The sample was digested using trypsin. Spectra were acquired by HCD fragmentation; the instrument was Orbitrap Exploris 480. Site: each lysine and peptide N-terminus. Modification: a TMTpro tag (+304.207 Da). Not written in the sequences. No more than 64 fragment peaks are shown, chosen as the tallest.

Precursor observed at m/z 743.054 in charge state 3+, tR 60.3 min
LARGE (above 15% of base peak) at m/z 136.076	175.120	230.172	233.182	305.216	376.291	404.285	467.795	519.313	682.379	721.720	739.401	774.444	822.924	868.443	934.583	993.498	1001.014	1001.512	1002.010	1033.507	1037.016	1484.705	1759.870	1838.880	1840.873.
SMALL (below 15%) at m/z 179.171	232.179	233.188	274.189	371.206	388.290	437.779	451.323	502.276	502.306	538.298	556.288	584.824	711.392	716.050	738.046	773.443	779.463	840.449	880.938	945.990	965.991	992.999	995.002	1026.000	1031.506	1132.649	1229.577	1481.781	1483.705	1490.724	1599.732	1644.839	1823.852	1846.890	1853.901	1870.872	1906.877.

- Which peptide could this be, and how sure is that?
  VDYGEYM(ox)DKNNVR 99%

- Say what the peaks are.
  y1 = 175.12; y2 = 274.19; y4 = 502.28; y5 = 934.58; y5^2+ = 467.80; y12 = 1823.85; b1 = 404.29; b2 = 519.31; b3 = 682.38; b4 = 739.40; b5 = 868.44; b6 = 1031.51; y3-NH3 = 371.21; y7-CH4SO = 1132.65; y10-CH4SO = 1481.78; y11-CH4SO = 1644.84; y12-CH4SO = 1759.87; b8-CH4SO = 1229.58; a1 = 376.29; a5 = 840.45; prec-CH4SO^3+ = 721.72; immonium Y = 136.08; cleaved tag = 305.22

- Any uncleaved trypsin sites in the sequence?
  1 missed: after K9.

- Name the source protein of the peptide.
  Single-stranded DNA-binding protein, mitochondrial (Ssbp1, Q9CYR0), residues 114 to 126.

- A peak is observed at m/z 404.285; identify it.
  Ion: b1. m/z: 404.285. Corresponds to the first residue (V), charge 1+.